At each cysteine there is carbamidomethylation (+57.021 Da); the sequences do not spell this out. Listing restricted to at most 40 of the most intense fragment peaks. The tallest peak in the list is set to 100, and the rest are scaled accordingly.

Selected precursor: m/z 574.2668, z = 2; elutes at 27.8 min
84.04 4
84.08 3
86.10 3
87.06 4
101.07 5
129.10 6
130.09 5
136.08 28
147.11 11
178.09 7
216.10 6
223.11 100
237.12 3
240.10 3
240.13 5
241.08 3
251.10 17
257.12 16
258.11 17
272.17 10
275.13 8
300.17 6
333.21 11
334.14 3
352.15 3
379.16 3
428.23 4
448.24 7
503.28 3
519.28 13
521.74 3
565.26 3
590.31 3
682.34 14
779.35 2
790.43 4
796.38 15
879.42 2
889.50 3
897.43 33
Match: SYTNYADSVK
How sure: secure
PTMs: none
Matched intensity: 74%
Bond coverage: 7 of 9
Taxon: Homo sapiens
Annotation:
84.04 4 ?
84.08 3 immonium K-NH3
86.10 3 ?
87.06 4 immonium N
101.07 5 ?
129.10 6 y1-H2O+
130.09 5 y1-NH3+
136.08 28 immonium Y
147.11 11 y1+
178.09 7 ?
216.10 6 TN internal
223.11 100 a2+
237.12 3 ?
240.10 3 ?
240.13 5 ?
241.08 3 ?
251.10 17 b2+
257.12 16 ?
258.11 17 ?
272.17 10 ?
275.13 8 ?
300.17 6 ?
333.21 11 y3+
334.14 3 b3-H2O+
352.15 3 b3+
379.16 3 YTN internal
428.23 4 ?
448.24 7 y4+
503.28 3 ?
519.28 13 y5+
521.74 3 y9-H2O++
565.26 3 precursor-H2O++
590.31 3 ?
682.34 14 y6+
779.35 2 y7-NH3+
790.43 4 ?
796.38 15 y7+
879.42 2 y8-H2O+
889.50 3 ?
897.43 33 y8+

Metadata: The sample under study is from Homo sapiens. Serum IgG affinity-purified on desmoglein (Dsg1/Dsg3); bound and unbound fractions, heavy chains analysed, digested and run by LC-MS/MS on a Q Exactive Plus. Conditions of this sample: material: serum antibodies; clinical group: pemphigus; extract: desmoglein affinity column unbound fraction; method: LC-MS/MS, Q Exactive Plus. Fragmentation technique: HCD.